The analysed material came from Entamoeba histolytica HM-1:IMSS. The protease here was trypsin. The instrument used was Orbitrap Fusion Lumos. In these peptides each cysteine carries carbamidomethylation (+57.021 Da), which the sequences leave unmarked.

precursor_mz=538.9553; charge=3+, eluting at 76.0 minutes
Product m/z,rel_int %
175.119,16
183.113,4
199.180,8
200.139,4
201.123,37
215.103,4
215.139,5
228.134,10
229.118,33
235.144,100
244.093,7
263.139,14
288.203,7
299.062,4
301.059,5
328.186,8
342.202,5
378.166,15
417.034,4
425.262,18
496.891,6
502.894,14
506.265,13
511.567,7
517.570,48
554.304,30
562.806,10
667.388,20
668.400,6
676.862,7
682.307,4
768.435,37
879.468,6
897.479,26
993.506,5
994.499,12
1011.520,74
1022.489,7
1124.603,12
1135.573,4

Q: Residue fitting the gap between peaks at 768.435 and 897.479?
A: They sit 129.044 apart, and that matches glutamate (E) (residue mass 129.043).

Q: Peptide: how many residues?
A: Length: 13 residues.

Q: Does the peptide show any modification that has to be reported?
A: No, there is none to report.

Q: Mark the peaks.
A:
175.12 y1 +R
288.20 y2 +L
425.26 y3 +H
554.30 y4 +E
667.39 y5 +I
768.44 y6 +T
897.48 y7 +E
1011.52 y8 +N
506.27 y8 2+
1124.60 y9 +I
562.81 y9 2+
676.86 y11 2+ +DL
263.14 b2 +YV
378.17 b3 +D
879.47 y7-H2O
993.51 y8-H2O
994.50 y8-NH3
235.14 a2
200.14 int. IN-CO
201.12 int. DL-CO
215.10 int. VD
215.14 int. TI
228.13 int. IN
229.12 int. DL
244.09 int. NE
328.19 int. VDL
342.20 int. DLI

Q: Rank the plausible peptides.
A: YVDLINETIEHLR
Assignment confidence: 0.99
Competing matches: none